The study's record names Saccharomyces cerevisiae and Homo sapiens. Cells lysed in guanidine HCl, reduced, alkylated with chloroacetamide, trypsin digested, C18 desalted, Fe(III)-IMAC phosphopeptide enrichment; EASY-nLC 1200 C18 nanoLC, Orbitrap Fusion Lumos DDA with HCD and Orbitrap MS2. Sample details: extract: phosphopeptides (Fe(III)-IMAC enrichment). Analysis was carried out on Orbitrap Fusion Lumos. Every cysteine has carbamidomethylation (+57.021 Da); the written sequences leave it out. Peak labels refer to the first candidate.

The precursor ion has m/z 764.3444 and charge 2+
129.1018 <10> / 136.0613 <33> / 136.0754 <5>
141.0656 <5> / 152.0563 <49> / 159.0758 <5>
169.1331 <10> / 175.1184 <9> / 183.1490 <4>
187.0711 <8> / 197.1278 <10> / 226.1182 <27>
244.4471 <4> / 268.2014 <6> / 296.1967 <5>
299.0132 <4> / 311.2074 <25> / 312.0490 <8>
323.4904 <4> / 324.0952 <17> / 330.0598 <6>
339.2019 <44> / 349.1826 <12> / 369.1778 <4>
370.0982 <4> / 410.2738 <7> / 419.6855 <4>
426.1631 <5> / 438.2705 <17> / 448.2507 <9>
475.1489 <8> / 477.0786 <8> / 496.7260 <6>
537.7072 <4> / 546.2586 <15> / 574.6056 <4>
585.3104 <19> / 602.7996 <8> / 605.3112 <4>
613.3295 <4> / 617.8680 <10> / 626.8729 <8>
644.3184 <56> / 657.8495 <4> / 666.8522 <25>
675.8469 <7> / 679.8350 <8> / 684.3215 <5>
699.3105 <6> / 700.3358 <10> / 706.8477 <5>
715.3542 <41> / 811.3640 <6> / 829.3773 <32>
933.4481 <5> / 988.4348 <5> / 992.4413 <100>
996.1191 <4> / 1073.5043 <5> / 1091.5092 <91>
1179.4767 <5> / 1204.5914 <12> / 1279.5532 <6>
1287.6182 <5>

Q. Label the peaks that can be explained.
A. 175.1184 [y1 +R], 349.1826 [y3 +SS], 448.2507 [y4 +V], 585.3104 [y5 +H], 700.3358 [y6 +D], 829.3773 [y7 +E], 992.4413 [y8 +Y], 496.7260 [y8^2], 1091.5092 [y9 +V], 546.2586 [y9^2], 1204.5914 [y10 +I], 602.7996 [y10^2], 324.0952 [b3 +AAT[+79.9663]], 699.3105 [b6 +IVY], 811.3640 [y7-H2O], 1073.5043 [y9-H2O], 644.3184 [y11-H3PO4^2], 679.8350 [y12-H3PO4^2], 226.1182 [b3-H3PO4], 339.2019 [b4-H3PO4], 438.2705 [b5-H3PO4], 715.3542 [precursor-H3PO4^2], 136.0754 [immonium Y]

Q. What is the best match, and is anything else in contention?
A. {"AAT[+79.9663]IVYEDHVSSR": "very strong, 99%"}